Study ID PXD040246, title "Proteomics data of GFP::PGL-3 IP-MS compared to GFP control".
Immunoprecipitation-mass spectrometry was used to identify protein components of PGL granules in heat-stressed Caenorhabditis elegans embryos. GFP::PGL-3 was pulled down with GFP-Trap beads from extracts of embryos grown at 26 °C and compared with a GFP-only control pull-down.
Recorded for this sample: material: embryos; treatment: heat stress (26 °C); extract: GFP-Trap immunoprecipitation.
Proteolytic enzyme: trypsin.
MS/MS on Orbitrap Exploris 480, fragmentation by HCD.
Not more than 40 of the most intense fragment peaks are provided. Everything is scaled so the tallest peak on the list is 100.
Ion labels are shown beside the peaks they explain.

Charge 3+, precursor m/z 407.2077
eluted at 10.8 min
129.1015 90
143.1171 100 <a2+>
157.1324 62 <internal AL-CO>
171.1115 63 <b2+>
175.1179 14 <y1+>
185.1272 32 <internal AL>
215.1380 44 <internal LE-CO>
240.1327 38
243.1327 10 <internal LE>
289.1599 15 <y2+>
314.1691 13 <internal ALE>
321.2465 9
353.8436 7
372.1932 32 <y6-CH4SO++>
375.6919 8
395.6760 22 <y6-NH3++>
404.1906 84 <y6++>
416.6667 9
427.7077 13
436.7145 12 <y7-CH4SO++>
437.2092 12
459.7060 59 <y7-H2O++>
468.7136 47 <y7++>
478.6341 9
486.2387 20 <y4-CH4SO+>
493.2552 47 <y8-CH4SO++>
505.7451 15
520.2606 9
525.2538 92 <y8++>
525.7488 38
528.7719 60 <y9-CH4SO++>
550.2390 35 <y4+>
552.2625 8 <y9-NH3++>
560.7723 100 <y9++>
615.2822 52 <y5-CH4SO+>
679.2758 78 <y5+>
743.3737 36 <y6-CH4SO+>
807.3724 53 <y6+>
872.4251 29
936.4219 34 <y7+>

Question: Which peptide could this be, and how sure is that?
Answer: VALEKENM(+15.99)NR
Posterior probability: 99%

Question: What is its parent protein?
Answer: Transcription factor unc-37 (unc-37, O02482), residues 33 to 42.

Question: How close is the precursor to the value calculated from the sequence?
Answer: The deviation from the calculated m/z of 407.2082 is -1.1 ppm.

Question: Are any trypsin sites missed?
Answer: The chain stayed uncut after K5, which makes 1.

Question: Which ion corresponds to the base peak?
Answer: m/z 143.1171, ion a2+, the first 2 residues (VA), charge 1+, minus CO.